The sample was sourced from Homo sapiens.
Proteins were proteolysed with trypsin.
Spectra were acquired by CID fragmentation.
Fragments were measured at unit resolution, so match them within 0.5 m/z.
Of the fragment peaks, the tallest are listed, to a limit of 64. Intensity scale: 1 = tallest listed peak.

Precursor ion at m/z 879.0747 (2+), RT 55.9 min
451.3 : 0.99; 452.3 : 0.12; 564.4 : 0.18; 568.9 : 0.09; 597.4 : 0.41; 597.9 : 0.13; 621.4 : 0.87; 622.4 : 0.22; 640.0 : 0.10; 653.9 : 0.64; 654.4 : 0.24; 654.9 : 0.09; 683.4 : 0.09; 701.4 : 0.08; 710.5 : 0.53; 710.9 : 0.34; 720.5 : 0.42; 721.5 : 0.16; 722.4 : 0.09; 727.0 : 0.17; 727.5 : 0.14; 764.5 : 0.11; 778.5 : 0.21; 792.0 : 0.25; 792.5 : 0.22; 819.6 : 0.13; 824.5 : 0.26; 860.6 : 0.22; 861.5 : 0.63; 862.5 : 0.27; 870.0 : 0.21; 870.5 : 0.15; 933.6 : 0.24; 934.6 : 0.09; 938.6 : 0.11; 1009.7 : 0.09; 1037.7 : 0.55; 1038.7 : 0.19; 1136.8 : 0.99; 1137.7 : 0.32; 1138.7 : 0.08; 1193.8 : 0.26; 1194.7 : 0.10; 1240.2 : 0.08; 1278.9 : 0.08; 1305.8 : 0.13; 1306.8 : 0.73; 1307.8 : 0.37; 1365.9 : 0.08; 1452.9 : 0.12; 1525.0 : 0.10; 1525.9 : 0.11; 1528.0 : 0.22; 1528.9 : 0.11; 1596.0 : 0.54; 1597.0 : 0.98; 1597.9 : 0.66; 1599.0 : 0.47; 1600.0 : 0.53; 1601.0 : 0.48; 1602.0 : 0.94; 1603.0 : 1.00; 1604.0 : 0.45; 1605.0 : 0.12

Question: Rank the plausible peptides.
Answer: (+304.21)-SK(+304.21)GGVVGIK(+304.21)
ID confidence: 99%

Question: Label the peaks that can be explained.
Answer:
b6	1136.8
y1	451.3
y3	621.4
b8	1306.8
b8(2+)	653.9
b5	1037.7
y4	720.5
b7(2+)	597.4
b8 isotope	1307.8
b6 isotope	1137.7
b7	1193.8
b2	824.5
y7	933.6
y3 isotope	622.4
p-18(2+)	870.0
b5 isotope	1038.7
y2	564.4
y4 isotope	721.5
y5	819.6
y1 isotope	452.3
b4	938.6
b7 isotope	1194.7
a5	1009.7
b6(2+)	568.9
y8(2+)	683.4
y7 isotope	934.6
a8	1278.9
y8	1365.9

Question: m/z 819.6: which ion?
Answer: m/z 819.6 = y5; the last 5 residues (VVGIK), charge 1+.

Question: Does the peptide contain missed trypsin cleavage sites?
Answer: Yes: after K2 (1 in all).

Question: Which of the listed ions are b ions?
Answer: b2, b4, b5, b6, b7 and b8.